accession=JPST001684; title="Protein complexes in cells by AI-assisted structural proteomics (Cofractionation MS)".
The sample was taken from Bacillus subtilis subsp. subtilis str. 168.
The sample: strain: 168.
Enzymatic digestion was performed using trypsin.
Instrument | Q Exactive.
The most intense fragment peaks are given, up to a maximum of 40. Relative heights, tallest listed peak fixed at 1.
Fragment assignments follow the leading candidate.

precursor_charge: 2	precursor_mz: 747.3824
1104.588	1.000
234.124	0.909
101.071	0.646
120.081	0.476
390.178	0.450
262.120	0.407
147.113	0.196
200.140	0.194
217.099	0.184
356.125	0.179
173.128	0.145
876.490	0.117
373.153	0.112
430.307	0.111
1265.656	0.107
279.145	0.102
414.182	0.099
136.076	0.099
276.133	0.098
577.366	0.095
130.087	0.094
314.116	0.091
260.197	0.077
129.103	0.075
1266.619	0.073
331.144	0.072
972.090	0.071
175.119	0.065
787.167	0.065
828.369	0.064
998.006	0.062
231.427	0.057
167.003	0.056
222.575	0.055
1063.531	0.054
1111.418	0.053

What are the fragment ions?
147.113 [y1 +K] | 260.197 [y2 +L] | 430.307 [y4 +GL] | 577.366 [y5 +F] | 876.490 [y8 +NAN] | 1104.588 [y10 +PM] | 262.120 [b2 +NF] | 390.178 [b3 +Q] | 129.103 [y1-H2O] | 130.087 [y1-NH3] | 373.153 [b3-NH3] | 234.124 [a2] | 276.133 [int FQ] | 414.182 [int PMNA] | 101.071 [Q immonium] | 120.081 [F immonium]

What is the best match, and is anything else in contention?
1. NFQPMNANFGLLK | 0.99

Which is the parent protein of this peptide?
Methylenetetrahydrofolate--tRNA-(uracil-5-)-methyltransferase TrmFO (trmFO, P39815), residues 392 to 404.

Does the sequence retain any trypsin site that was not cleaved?
Zero missed sites.

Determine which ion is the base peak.
The ion observed at m/z 1104.588 is y10. It represents the last 10 residues (PMNANFGLLK), charge 1+.